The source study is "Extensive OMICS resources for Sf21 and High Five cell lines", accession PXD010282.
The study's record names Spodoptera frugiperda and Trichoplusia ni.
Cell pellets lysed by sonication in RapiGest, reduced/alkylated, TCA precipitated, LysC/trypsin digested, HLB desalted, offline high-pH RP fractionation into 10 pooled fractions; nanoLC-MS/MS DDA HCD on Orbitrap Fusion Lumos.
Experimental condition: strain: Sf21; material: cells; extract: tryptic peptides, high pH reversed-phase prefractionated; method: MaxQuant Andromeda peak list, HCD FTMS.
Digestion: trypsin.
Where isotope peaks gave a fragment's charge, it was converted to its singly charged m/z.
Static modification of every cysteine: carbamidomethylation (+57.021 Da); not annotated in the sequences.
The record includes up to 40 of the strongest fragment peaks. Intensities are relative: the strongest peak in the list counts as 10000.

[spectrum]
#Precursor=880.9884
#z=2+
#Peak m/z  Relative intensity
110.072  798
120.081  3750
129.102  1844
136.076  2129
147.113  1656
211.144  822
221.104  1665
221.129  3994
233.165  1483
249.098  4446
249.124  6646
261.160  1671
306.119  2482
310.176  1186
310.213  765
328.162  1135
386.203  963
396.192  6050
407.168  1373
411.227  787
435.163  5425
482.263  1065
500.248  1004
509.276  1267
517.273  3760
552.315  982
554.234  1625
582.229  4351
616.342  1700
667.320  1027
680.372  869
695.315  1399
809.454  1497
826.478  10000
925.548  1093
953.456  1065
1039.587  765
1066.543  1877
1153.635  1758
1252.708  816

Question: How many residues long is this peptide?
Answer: It has 15 residues.

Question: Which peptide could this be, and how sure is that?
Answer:
* TFFLVNNVPLVNQQK - 99%

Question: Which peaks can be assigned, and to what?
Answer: {"147.113": "y1", "517.273": "y4", "616.342": "y5", "826.478": "y7", "925.548": "y8", "1039.587": "y9", "1153.635": "y10", "1252.708": "y11", "249.124": "b2", "396.192": "b3", "509.276": "b4", "129.102": "y1-18", "386.203": "y3-17", "500.248": "y4-17", "809.454": "y7-17", "221.129": "a2", "211.144": "internal PL", "233.165": "internal FL-28", "261.160": "internal FL", "310.213": "internal VPL", "328.162": "internal VNN", "552.315": "internal PLVNQ", "680.372": "internal PLVNQQ", "120.081": "imm. F"}

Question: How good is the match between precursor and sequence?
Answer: The calculated m/z equals 880.9883; accordingly, the error equals +0.1 ppm.

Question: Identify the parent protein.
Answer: Dicer-2-PA (A0A2P1DM58, Spodoptera frugiperda), residues 67 to 81; the same sequence is also encoded elsewhere (other genes: 1).